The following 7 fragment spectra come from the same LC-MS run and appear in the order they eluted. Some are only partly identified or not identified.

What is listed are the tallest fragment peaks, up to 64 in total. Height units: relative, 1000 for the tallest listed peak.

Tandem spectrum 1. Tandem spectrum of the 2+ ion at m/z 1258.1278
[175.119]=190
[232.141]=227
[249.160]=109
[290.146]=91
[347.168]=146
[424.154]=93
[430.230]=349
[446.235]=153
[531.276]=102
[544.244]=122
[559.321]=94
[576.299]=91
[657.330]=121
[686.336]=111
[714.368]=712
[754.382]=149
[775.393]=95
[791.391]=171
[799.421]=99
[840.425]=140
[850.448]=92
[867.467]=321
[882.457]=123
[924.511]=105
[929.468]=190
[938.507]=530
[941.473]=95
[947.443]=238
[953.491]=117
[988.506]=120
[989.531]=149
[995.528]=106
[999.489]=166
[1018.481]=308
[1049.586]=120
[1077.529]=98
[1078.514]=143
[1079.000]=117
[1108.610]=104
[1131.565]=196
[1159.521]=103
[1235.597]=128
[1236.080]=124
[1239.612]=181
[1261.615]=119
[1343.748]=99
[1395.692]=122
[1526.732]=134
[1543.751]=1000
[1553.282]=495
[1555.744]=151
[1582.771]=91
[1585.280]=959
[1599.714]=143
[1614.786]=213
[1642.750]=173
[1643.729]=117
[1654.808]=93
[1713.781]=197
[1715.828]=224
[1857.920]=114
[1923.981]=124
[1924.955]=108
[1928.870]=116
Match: LDASAVELTAPGQSWGNQLDLNSK via the M+1 peak, 90%
Formula: C108H172N30O39 | Calculated mass: 2513.2398 Da | Matched intensity: 18% | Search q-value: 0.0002
Fragment ions:
[175.119]=190 = ?
[232.141]=227 = ?
[249.160]=109 = ?
[290.146]=91 = ?
[347.168]=146 = ?
[424.154]=93 = ?
[430.230]=349 = ?
[446.235]=153 = ?
[531.276]=102 = ?
[544.244]=122 = ?
[559.321]=94 = ?
[576.299]=91 = y5
[657.330]=121 = ?
[686.336]=111 = b7
[714.368]=712 = ?
[754.382]=149 = ?
[775.393]=95 = ?
[791.391]=171 = ?
[799.421]=99 = b8
[840.425]=140 = ?
[850.448]=92 = ?
[867.467]=321 = ?
[882.457]=123 = b9-H2O
[924.511]=105 = ?
[929.468]=190 = ?
[938.507]=530 = ?
[941.473]=95 = ?
[947.443]=238 = ?
[953.491]=117 = b10-H2O
[988.506]=120 = y9
[989.531]=149 = ?
[995.528]=106 = ?
[999.489]=166 = ?
[1018.481]=308 = ?
[1049.586]=120 = ?
[1077.529]=98 = ?
[1078.514]=143 = ?
[1079.000]=117 = ?
[1108.610]=104 = ?
[1131.565]=196 = ?
[1159.521]=103 = ?
[1235.597]=128 = ?
[1236.080]=124 = ?
[1239.612]=181 = ?
[1261.615]=119 = y11
[1343.748]=99 = ?
[1395.692]=122 = ?
[1526.732]=134 = ?
[1543.751]=1000 = y14
[1553.282]=495 = ?
[1555.744]=151 = ?
[1582.771]=91 = ?
[1585.280]=959 = ?
[1599.714]=143 = ?
[1614.786]=213 = y15
[1642.750]=173 = ?
[1643.729]=117 = ?
[1654.808]=93 = ?
[1713.781]=197 = ?
[1715.828]=224 = y16
[1857.920]=114 = ?
[1923.981]=124 = ?
[1924.955]=108 = ?
[1928.870]=116 = ?

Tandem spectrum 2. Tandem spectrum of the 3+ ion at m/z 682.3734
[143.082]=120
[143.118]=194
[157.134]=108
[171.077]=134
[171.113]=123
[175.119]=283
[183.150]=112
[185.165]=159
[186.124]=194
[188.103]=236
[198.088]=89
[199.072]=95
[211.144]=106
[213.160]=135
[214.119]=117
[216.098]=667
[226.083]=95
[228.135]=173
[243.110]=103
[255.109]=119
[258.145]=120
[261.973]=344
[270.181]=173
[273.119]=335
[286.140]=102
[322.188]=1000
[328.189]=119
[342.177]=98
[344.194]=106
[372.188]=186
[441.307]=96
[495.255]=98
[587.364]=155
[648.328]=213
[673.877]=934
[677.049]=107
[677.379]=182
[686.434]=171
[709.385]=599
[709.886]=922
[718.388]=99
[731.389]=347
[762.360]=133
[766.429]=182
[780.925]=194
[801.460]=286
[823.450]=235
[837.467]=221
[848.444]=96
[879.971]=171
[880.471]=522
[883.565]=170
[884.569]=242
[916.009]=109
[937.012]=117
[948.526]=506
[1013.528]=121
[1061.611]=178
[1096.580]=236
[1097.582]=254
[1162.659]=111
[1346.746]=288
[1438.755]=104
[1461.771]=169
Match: NTGVLVDPSTLFDVQVK[Carbamidomethyl]R, 70%
Fragment ions:
[143.082]=120 = ?
[143.118]=194 = ?
[157.134]=108 = ?
[171.077]=134 = ?
[171.113]=123 = ?
[175.119]=283 = y1
[183.150]=112 = ?
[185.165]=159 = int(VL-CO)
[186.124]=194 = ?
[188.103]=236 = a2
[198.088]=89 = b2-H2O
[199.072]=95 = b2-NH3
[211.144]=106 = ?
[213.160]=135 = int(VL)
[214.119]=117 = ?
[216.098]=667 = b2
[226.083]=95 = ?
[228.135]=173 = int(VQ)
[243.110]=103 = ?
[255.109]=119 = b3-H2O
[258.145]=120 = int(TGV)
[261.973]=344 = ?
[270.181]=173 = int(GVL)
[273.119]=335 = b3
[286.140]=102 = int(PST)
[322.188]=1000 = ?
[328.189]=119 = int(LVD)
[342.177]=98 = ?
[344.194]=106 = a4
[372.188]=186 = b4
[441.307]=96 = ?
[495.255]=98 = ?
[587.364]=155 = y4
[648.328]=213 = ?
[673.877]=934 = y11^2+
[677.049]=107 = ?
[677.379]=182 = ?
[686.434]=171 = y5
[709.385]=599 = ?
[709.886]=922 = ?
[718.388]=99 = ?
[731.389]=347 = y12^2+
[762.360]=133 = ?
[766.429]=182 = ?
[780.925]=194 = y13^2+
[801.460]=286 = y6
[823.450]=235 = ?
[837.467]=221 = y14^2+
[848.444]=96 = ?
[879.971]=171 = ?
[880.471]=522 = ?
[883.565]=170 = ?
[884.569]=242 = ?
[916.009]=109 = ?
[937.012]=117 = ?
[948.526]=506 = y7
[1013.528]=121 = ?
[1061.611]=178 = y8
[1096.580]=236 = ?
[1097.582]=254 = b11
[1162.659]=111 = y9
[1346.746]=288 = y11
[1438.755]=104 = ?
[1461.771]=169 = y12

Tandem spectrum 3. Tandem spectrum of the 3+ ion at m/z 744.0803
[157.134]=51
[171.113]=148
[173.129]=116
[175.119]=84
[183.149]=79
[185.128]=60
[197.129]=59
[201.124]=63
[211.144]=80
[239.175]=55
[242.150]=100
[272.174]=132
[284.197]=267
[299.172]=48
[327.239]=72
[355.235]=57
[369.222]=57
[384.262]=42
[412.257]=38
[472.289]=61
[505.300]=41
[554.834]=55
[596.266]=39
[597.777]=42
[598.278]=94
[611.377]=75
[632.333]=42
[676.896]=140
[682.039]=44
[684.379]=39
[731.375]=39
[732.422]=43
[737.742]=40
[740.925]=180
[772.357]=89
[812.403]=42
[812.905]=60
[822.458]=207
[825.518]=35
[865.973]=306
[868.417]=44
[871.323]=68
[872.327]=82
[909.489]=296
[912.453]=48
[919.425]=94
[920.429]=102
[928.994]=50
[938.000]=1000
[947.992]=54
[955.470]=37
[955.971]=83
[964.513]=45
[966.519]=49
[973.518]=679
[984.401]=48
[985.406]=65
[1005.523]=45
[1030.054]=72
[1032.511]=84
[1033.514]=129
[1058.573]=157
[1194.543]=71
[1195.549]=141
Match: LGLAGSSYQMLVSGVLAGRPPR via the M+1 peak, 99%
Formula: C98H165N29O28S | Calculated mass: 2228.2100 Da | Matched intensity: 66% | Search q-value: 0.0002
Fragment ions:
[157.134]=51 = int(LA-CO)
[171.113]=148 = b2
[173.129]=116 = ?
[175.119]=84 = y1
[183.149]=79 = ?
[185.128]=60 = int(LA)
[197.129]=59 = ?
[201.124]=63 = ?
[211.144]=80 = ?
[239.175]=55 = ?
[242.150]=100 = int(GLA)
[272.174]=132 = y2
[284.197]=267 = b3
[299.172]=48 = int(GLAG)
[327.239]=72 = a4
[355.235]=57 = b4
[369.222]=57 = y3
[384.262]=42 = a5
[412.257]=38 = b5
[472.289]=61 = ?
[505.300]=41 = y10^2+
[554.834]=55 = y11^2+
[596.266]=39 = ?
[597.777]=42 = ?
[598.278]=94 = ?
[611.377]=75 = y12^2+
[632.333]=42 = ?
[676.896]=140 = y13^2+
[682.039]=44 = ?
[684.379]=39 = ?
[731.375]=39 = b8-H2O
[732.422]=43 = ?
[737.742]=40 = p-H2O^3+
[740.925]=180 = y14^2+
[772.357]=89 = ?
[812.403]=42 = ?
[812.905]=60 = ?
[822.458]=207 = y15^2+
[825.518]=35 = ?
[865.973]=306 = y16^2+
[868.417]=44 = ?
[871.323]=68 = ?
[872.327]=82 = ?
[909.489]=296 = y17^2+
[912.453]=48 = ?
[919.425]=94 = ?
[920.429]=102 = ?
[928.994]=50 = y18-H2O^2+
[938.000]=1000 = y18^2+
[947.992]=54 = ?
[955.470]=37 = ?
[955.971]=83 = ?
[964.513]=45 = y19-H2O^2+
[966.519]=49 = ?
[973.518]=679 = y19^2+
[984.401]=48 = ?
[985.406]=65 = ?
[1005.523]=45 = ?
[1030.054]=72 = y20^2+
[1032.511]=84 = ?
[1033.514]=129 = ?
[1058.573]=157 = y21^2+
[1194.543]=71 = ?
[1195.549]=141 = ?

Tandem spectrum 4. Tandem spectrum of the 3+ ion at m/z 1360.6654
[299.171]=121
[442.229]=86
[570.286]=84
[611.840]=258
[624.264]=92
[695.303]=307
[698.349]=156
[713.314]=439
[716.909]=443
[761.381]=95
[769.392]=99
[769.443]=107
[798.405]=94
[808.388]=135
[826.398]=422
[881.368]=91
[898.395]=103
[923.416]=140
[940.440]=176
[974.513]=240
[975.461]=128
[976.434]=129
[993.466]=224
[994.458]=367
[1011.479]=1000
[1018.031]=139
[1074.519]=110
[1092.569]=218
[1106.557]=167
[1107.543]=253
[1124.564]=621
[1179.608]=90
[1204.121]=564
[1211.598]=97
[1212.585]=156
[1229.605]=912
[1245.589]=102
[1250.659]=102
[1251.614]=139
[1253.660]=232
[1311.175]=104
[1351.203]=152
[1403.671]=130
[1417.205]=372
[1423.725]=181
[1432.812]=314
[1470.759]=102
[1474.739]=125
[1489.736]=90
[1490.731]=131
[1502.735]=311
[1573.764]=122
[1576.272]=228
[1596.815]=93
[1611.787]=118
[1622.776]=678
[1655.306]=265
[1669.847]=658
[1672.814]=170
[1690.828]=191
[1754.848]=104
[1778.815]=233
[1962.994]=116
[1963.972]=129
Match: ALEGAQQASAFGNPDDVPQFSPMATDPLPQLDRPLMPR via the M+2 peak, 90%
Formula: C178H277N49O57S2 | Calculated mass: 4076.9724 Da | Matched intensity: 32% | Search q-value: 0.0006
Fragment ions:
[299.171]=121 = ?
[442.229]=86 = b5
[570.286]=84 = b6
[611.840]=258 = y10^2+
[624.264]=92 = ?
[695.303]=307 = ?
[698.349]=156 = b7
[713.314]=439 = ?
[716.909]=443 = y12^2+
[761.381]=95 = ?
[769.392]=99 = b8
[769.443]=107 = y6
[798.405]=94 = ?
[808.388]=135 = ?
[826.398]=422 = ?
[881.368]=91 = ?
[898.395]=103 = ?
[923.416]=140 = ?
[940.440]=176 = ?
[974.513]=240 = y17^2+
[975.461]=128 = ?
[976.434]=129 = ?
[993.466]=224 = ?
[994.458]=367 = ?
[1011.479]=1000 = ?
[1018.031]=139 = y18^2+
[1074.519]=110 = b11
[1092.569]=218 = ?
[1106.557]=167 = ?
[1107.543]=253 = ?
[1124.564]=621 = ?
[1179.608]=90 = ?
[1204.121]=564 = y21^2+
[1211.598]=97 = ?
[1212.585]=156 = ?
[1229.605]=912 = ?
[1245.589]=102 = b13
[1250.659]=102 = ?
[1251.614]=139 = ?
[1253.660]=232 = y22^2+
[1311.175]=104 = y23^2+
[1351.203]=152 = ?
[1403.671]=130 = ?
[1417.205]=372 = y25^2+
[1423.725]=181 = ?
[1432.812]=314 = y12
[1470.759]=102 = ?
[1474.739]=125 = ?
[1489.736]=90 = ?
[1490.731]=131 = ?
[1502.735]=311 = y27^2+
[1573.764]=122 = ?
[1576.272]=228 = y28^2+
[1596.815]=93 = ?
[1611.787]=118 = y29^2+
[1622.776]=678 = ?
[1655.306]=265 = y30^2+
[1669.847]=658 = ?
[1672.814]=170 = ?
[1690.828]=191 = y31^2+
[1754.848]=104 = y32^2+
[1778.815]=233 = ?
[1962.994]=116 = ?
[1963.972]=129 = ?

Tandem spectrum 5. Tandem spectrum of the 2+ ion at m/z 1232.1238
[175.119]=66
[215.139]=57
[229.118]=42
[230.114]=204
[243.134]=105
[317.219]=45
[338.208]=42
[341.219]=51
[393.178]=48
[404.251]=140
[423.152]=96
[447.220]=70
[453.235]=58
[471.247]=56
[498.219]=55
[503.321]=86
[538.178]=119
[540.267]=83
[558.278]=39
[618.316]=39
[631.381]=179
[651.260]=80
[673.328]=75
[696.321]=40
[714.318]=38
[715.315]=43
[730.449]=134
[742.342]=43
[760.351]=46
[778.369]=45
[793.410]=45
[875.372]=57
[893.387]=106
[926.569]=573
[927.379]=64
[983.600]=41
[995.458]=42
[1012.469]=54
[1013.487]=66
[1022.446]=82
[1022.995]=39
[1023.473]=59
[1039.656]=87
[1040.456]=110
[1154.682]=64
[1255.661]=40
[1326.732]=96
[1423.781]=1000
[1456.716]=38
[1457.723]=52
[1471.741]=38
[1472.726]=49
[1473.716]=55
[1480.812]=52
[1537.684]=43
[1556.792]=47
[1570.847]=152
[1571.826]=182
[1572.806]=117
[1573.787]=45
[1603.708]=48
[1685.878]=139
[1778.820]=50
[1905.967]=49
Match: unknown

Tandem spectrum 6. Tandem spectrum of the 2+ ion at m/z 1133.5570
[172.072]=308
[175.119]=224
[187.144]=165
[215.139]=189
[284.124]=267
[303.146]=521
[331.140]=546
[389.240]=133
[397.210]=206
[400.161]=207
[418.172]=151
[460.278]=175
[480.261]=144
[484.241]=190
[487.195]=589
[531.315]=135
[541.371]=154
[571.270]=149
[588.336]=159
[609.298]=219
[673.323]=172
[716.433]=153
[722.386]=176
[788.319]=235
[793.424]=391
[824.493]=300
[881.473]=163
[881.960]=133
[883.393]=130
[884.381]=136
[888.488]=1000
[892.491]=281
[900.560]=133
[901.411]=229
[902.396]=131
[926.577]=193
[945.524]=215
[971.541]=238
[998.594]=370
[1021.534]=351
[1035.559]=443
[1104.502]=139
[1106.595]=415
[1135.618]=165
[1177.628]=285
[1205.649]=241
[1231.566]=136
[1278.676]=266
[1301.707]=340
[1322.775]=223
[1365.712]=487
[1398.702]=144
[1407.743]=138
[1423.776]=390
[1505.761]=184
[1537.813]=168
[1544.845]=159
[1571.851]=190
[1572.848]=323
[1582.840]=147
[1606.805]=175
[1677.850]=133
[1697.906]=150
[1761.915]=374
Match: [Carbamidomethyl]-SWSSPADLSTAAFPM[Oxidation]LAALEK, 60%
Fragment ions:
[172.072]=308 = ?
[175.119]=224 = ?
[187.144]=165 = ?
[215.139]=189 = ?
[284.124]=267 = int(PAD)
[303.146]=521 = a2
[331.140]=546 = b2
[389.240]=133 = y3
[397.210]=206 = int(PADL)
[400.161]=207 = b3-H2O
[418.172]=151 = b3
[460.278]=175 = y4
[480.261]=144 = ?
[484.241]=190 = int(PADLS)
[487.195]=589 = b4-H2O
[531.315]=135 = y5
[541.371]=154 = ?
[571.270]=149 = ?
[588.336]=159 = ?
[609.298]=219 = ?
[673.323]=172 = ?
[716.433]=153 = ?
[722.386]=176 = ?
[788.319]=235 = b7
[793.424]=391 = ?
[824.493]=300 = y8-CH4SO
[881.473]=163 = y17^2+
[881.960]=133 = ?
[883.393]=130 = b8-H2O
[884.381]=136 = ?
[888.488]=1000 = y8
[892.491]=281 = ?
[900.560]=133 = ?
[901.411]=229 = b8
[902.396]=131 = ?
[926.577]=193 = ?
[945.524]=215 = ?
[971.541]=238 = ?
[998.594]=370 = ?
[1021.534]=351 = ?
[1035.559]=443 = y9
[1104.502]=139 = ?
[1106.595]=415 = y10
[1135.618]=165 = ?
[1177.628]=285 = y11
[1205.649]=241 = ?
[1231.566]=136 = b12
[1278.676]=266 = y12
[1301.707]=340 = y13-CH4SO
[1322.775]=223 = ?
[1365.712]=487 = y13
[1398.702]=144 = ?
[1407.743]=138 = ?
[1423.776]=390 = ?
[1505.761]=184 = ?
[1537.813]=168 = ?
[1544.845]=159 = ?
[1571.851]=190 = ?
[1572.848]=323 = ?
[1582.840]=147 = ?
[1606.805]=175 = ?
[1677.850]=133 = ?
[1697.906]=150 = y17-CH4SO
[1761.915]=374 = y17

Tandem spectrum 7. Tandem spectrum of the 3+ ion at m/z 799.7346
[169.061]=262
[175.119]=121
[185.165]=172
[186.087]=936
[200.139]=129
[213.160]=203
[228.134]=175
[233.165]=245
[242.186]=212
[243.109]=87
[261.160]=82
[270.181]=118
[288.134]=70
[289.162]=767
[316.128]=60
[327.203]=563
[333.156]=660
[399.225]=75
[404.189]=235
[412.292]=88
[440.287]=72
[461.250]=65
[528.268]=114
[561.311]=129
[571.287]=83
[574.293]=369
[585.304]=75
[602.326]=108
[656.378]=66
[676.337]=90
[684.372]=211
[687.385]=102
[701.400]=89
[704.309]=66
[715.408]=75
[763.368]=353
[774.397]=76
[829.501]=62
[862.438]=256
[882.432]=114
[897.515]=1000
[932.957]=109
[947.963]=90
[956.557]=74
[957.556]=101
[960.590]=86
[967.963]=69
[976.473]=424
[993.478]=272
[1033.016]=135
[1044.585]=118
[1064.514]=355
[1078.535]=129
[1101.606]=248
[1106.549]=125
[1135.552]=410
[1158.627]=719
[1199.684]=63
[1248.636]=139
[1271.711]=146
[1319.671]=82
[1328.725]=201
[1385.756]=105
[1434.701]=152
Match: GQFISTSEIDALAAMVSDSNK[Carbamidomethyl]R, 70%
Fragment ions:
[169.061]=262 = b2-NH3
[175.119]=121 = y1
[185.165]=172 = ?
[186.087]=936 = b2
[200.139]=129 = ?
[213.160]=203 = ?
[228.134]=175 = ?
[233.165]=245 = int(FI-CO)
[242.186]=212 = ?
[243.109]=87 = ?
[261.160]=82 = int(FI)
[270.181]=118 = ?
[288.134]=70 = ?
[289.162]=767 = ?
[316.128]=60 = b3-NH3
[327.203]=563 = int(ALAA)
[333.156]=660 = b3
[399.225]=75 = ?
[404.189]=235 = ?
[412.292]=88 = ?
[440.287]=72 = ?
[461.250]=65 = ?
[528.268]=114 = ?
[561.311]=129 = y4
[571.287]=83 = ?
[574.293]=369 = ?
[585.304]=75 = ?
[602.326]=108 = ?
[656.378]=66 = ?
[676.337]=90 = y5
[684.372]=211 = ?
[687.385]=102 = ?
[701.400]=89 = ?
[704.309]=66 = ?
[715.408]=75 = ?
[763.368]=353 = y6
[774.397]=76 = y14^2+
[829.501]=62 = ?
[862.438]=256 = y7
[882.432]=114 = y16^2+
[897.515]=1000 = ?
[932.957]=109 = y17^2+
[947.963]=90 = ?
[956.557]=74 = ?
[957.556]=101 = ?
[960.590]=86 = ?
[967.963]=69 = y18-NH3^2+
[976.473]=424 = y18^2+
[993.478]=272 = y8
[1033.016]=135 = y19^2+
[1044.585]=118 = ?
[1064.514]=355 = y9
[1078.535]=129 = ?
[1101.606]=248 = ?
[1106.549]=125 = y20^2+
[1135.552]=410 = y10
[1158.627]=719 = ?
[1199.684]=63 = ?
[1248.636]=139 = y11
[1271.711]=146 = ?
[1319.671]=82 = y12
[1328.725]=201 = ?
[1385.756]=105 = ?
[1434.701]=152 = y13

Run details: Sample conditions: organism: Synechococcus; treatment: cyanophage infection. The digestion used trypsin. Spectra from Q Exactive, fragmentation method HCD.